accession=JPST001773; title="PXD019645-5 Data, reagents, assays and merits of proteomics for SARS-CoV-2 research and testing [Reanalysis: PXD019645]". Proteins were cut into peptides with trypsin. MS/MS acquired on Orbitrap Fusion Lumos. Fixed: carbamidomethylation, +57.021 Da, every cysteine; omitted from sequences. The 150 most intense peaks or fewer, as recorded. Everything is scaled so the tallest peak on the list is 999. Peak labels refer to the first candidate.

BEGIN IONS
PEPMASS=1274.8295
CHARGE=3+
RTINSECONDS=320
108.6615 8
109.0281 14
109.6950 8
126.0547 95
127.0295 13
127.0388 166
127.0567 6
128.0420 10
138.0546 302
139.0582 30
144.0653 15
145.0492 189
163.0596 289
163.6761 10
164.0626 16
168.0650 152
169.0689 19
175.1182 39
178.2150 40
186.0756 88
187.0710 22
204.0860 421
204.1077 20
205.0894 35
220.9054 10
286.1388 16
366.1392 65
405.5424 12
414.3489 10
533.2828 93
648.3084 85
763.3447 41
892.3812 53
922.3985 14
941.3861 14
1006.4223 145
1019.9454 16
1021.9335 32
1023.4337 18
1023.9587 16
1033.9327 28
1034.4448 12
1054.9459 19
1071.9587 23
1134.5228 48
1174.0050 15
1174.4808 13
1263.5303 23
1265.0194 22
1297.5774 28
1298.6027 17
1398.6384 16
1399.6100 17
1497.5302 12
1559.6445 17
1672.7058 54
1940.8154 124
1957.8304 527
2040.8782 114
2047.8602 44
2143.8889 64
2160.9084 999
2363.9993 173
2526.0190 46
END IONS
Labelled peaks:
175.1182 → y1
533.2828 → y4
648.3084 → y5
763.3447 → y6
892.3812 → y7
1006.4223 → y8
1134.5228 → y9
1297.5774 → y10
1398.6384 → y11
1672.7058 → y13
187.0710 → b2
286.1388 → b3
138.0546 → HexNAc fragment oxonium
144.0653 → HexNAc fragment oxonium
168.0650 → HexNAc-2H2O oxonium
186.0756 → HexNAc-H2O oxonium
204.0860 → HexNAc oxonium
366.1392 → HexHexNAc oxonium
1263.5303 → Y3^2
1957.8304 → Y0
2160.9084 → Y1
2363.9993 → Y2
2526.0190 → Y3
139.0582 → HexNAc fragment oxonium M+1
169.0689 → HexNAc-2H2O oxonium M+1
205.0894 → HexNAc oxonium M+1
Match: DAVN[Glycan:HexNAc2Hex9]CTYKNEDDCVVR
ID confidence: fairly confident, 90%
Chemical formula: C148H240N26O86S2
Error: +0.5 ppm
Intensity explained: 69%
Measured neutral mass: 3821.467 Da
Residues the ladder does not order: D1-A2, N4-C5, C13-V15